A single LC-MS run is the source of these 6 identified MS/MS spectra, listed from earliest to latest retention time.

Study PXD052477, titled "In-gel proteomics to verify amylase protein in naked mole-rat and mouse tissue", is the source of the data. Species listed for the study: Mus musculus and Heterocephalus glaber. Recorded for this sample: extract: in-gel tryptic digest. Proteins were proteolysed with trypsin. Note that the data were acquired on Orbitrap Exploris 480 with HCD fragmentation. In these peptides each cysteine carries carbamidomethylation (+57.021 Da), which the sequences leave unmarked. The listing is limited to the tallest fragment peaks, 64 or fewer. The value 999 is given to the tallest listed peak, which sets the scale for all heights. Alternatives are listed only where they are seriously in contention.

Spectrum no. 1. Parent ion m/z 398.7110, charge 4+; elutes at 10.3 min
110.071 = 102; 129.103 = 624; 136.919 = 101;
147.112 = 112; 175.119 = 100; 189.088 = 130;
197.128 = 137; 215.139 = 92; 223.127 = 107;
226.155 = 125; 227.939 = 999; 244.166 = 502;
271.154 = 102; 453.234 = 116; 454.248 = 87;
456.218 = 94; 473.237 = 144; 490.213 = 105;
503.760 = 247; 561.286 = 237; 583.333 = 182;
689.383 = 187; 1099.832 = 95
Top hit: SKEQLTSEKSTEPK
Confidence: very strong, 99%
Calculated mass: 1590.8101 Da | Bonds covered: 7 of 13 | Measured neutral mass: 1590.815 Da
Explained peaks:
- y1, 147.112
- y2, 244.166
- y5, 561.286
- y6, 689.383
- y8++, 453.234
- y9++, 503.760
- b4, 473.237
- y1-H2O, 129.103
- y2-H2O, 226.155

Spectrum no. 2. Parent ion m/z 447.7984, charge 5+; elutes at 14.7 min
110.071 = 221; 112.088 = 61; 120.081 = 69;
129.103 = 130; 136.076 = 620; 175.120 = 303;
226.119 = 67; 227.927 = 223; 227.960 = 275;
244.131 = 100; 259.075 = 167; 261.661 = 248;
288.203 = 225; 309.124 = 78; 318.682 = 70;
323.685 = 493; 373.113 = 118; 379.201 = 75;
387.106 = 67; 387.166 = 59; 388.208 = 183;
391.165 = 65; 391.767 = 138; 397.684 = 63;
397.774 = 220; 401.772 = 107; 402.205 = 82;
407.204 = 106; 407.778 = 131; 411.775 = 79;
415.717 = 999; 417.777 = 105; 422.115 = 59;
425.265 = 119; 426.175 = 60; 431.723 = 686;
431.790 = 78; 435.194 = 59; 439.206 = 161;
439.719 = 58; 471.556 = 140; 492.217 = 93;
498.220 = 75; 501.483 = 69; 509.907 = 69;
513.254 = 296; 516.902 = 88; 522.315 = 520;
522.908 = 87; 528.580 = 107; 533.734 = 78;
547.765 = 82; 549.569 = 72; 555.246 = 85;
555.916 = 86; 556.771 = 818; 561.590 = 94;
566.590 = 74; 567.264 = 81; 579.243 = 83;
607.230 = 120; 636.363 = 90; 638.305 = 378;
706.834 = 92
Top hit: DKM[Oxidation]M[Oxidation]NGNHYSYSESRVER
Confidence: very strong, 99%
Calculated mass: 2233.9481 Da | Bonds covered: 12 of 17 | Measured neutral mass: 2233.956 Da
Explained peaks:
- y1, 175.120
- y5++, 323.685
- y6++, 388.208
- y7++, 431.723
- y8++, 513.254
- y9++, 556.771
- y10++, 638.305
- y11++, 706.834
- y11+++, 471.556
- y13+++, 528.580
- y14+++, 566.590
- b2, 244.131
- b3, 391.165
- y6-H2O++, 379.201
- y9-H2O++, 547.765
- b2-H2O, 226.119
- H immonium, 110.071
- R-NH3 immonium, 112.088
- Y immonium, 136.076

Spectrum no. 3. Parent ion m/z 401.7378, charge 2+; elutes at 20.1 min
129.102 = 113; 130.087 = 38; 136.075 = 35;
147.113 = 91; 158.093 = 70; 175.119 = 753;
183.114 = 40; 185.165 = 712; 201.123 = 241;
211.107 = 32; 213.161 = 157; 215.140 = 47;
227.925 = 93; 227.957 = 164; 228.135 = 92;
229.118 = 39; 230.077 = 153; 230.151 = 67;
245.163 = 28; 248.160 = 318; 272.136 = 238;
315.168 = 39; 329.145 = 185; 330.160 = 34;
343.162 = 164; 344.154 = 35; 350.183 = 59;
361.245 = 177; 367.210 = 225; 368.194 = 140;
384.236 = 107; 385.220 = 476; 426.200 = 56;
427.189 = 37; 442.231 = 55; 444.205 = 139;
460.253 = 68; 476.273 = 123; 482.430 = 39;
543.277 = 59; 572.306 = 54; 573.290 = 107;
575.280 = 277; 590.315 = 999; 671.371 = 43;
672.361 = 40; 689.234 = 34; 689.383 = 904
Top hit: IVNDLTK
Confidence: very strong, 99%
Calculated mass: 801.4596 Da | Bonds covered: 6 of 6 | Measured neutral mass: 801.461 Da
Explained peaks:
- y1, 147.113
- y2, 248.160
- y3, 361.245
- y4, 476.273
- y5, 590.315
- y6, 689.383
- b2, 213.161
- b4, 442.231
- y1-H2O, 129.102
- y1-NH3, 130.087
- y2-H2O, 230.151
- y5-H2O, 572.306
- y5-NH3, 573.290
- y6-H2O, 671.371
- y6-NH3, 672.361
- a2, 185.165
- internal DL-CO, 201.123
- internal LT, 215.140
- internal DL, 229.118
- internal ND, 230.077
- internal VND, 329.145
- internal NDL, 343.162

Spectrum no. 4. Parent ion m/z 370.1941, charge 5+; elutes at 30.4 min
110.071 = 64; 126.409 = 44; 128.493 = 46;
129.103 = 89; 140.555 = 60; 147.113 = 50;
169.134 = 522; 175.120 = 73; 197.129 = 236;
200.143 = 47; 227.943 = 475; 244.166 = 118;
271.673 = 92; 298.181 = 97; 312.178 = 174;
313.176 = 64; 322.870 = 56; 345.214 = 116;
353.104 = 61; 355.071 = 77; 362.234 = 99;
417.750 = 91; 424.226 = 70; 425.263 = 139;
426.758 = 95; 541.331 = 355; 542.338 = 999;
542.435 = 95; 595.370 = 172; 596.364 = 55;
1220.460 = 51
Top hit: NCHLNENIEKGLLHR
Confidence: strong, 90%
Calculated mass: 1845.9268 Da | Bonds covered: 6 of 14 | Measured neutral mass: 1845.934 Da
Explained peaks:
- y1, 175.120
- y2, 312.178
- y3, 425.263
- y5, 595.370
- y6++, 362.234
- y7++, 426.758
- y7-H2O++, 417.750
- H immonium, 110.071

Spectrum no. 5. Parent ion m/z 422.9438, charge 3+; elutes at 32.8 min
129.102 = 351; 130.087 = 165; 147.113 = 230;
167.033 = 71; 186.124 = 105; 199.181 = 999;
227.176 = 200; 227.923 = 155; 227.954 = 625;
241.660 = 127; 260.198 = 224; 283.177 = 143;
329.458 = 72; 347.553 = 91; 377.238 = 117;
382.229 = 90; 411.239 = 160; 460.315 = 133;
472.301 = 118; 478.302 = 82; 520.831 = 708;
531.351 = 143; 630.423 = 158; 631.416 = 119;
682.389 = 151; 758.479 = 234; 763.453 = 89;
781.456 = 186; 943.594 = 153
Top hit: LIPGKQVATVIK
Confidence: very strong, 99%
Calculated mass: 1265.8071 Da | Bonds covered: 8 of 11 | Measured neutral mass: 1265.810 Da
Explained peaks:
- y1, 147.113
- y2, 260.198
- y4, 460.315
- y5, 531.351
- y6, 630.423
- y7, 758.479
- y9, 943.594
- y9++, 472.301
- y10++, 520.831
- y10+++, 347.553
- b2, 227.176
- y1-H2O, 129.102
- y1-NH3, 130.087
- a2, 199.181
- internal GK, 186.124
- internal PGK, 283.177
- internal PGKQ, 411.239

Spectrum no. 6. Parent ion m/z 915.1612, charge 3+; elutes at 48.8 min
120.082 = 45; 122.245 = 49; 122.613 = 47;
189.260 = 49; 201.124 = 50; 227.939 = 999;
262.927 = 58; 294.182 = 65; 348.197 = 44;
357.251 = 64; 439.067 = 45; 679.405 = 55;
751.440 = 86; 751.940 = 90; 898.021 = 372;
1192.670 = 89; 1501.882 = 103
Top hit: SIFASAENEPPVPLVGNWRPPQPLK
Confidence: strong, 90%
Calculated mass: 2742.4493 Da | Bonds covered: 7 of 24 | Measured neutral mass: 2742.462 Da
Explained peaks:
- y3, 357.251
- y6, 679.405
- y10, 1192.670
- y13, 1501.882
- y13++, 751.440
- y16++, 898.021
- b2, 201.124
- b3, 348.197
- internal PPV, 294.182
- F immonium, 120.082
- y13++ isotope, 751.940